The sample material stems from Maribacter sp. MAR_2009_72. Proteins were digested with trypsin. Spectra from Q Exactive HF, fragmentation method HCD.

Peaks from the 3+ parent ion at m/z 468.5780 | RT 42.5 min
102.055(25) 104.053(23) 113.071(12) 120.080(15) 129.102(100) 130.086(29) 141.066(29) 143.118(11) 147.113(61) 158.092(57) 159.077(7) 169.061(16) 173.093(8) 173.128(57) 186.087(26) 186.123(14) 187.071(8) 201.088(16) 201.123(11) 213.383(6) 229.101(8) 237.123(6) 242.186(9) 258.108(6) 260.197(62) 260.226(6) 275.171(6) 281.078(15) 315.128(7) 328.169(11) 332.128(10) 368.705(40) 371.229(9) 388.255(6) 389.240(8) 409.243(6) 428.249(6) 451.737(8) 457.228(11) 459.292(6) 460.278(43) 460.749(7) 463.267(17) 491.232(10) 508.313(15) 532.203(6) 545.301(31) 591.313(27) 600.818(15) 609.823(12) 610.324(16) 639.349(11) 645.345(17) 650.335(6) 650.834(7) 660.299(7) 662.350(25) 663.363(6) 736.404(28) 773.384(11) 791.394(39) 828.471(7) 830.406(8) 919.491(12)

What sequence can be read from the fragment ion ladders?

For the precursor at m/z 468.5780 in charge state 3+, the neutral mass is 1402.712 Da.

y series, reading in from the C-terminus, initial value water plus a proton (19.018):
y1 147.113: +128.095 = K
y2 260.197: +113.084 = L/I
y3 389.240: +129.043 = E
y4 460.278: +71.038 = A
y5 591.313: +131.035 = M
y6 662.350: +71.037 = A
y7 791.394: +129.044 = E
y8 919.491: +128.097 = K
MH+ exceeds the last y ion by 484.23, corresponding to an open gap

Start at 1.007 (a proton) and follow the b series from the N-terminus:
b2 186.087: +185.080 = a gap that fits A + N, or G + Q (order open)
b3 315.128: +129.041 = E

Joining the ladders at b 315.128 and y 919.491: 170.11 = a gap that fits A + V, or G + L/I (order open)

Reading, N- to C-terminus: [185.080]E[170.11]KEAMAELK (unresolved stretches are given as masses). L stands for leucine or isoleucine, which have the same mass.

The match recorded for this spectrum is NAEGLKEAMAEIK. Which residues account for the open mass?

NA accounts for the 185.080 gap (calc. 185.080).
GL accounts for the 170.11 gap (calc. 170.106).
Calculated mass 1402.713 Da; observed 1402.712 Da.

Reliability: confident
Explained peaks:
- 102.055: Imm-E
- 104.053: Imm-M
- 129.102: y1-H2O
- 130.086: y1-NH3
- 147.113: y1
- 158.092: a2
- 159.077: int. EG-CO
- 169.061: b2-NH3
- 173.093: int. AE-CO
- 186.087: b2
- 187.071: int. EG
- 201.088: int. AE
- 242.186: y2-H2O
- 258.108: int. AEG
- 260.197: y2
- 315.128: b3
- 332.128: int. EAM
- 371.229: y3-H2O
- 389.240: y3
- 428.249: int. EGLK
- 451.737: y8-NH3²⁺
- 460.278: y4
- 545.301: y10²⁺
- 591.313: y5
- 600.818: y11-H2O²⁺
- 609.823: y11²⁺
- 610.324: y11²⁺ iso1
- 645.345: y12²⁺
- 662.350: y6
- 773.384: y7-H2O
- 791.394: y7
- 919.491: y8
Probable co-eluting peptide: SLPMVYVK (2+), giving b2 201.123, y3 409.243, y4 508.313, y5 639.349, y6 736.404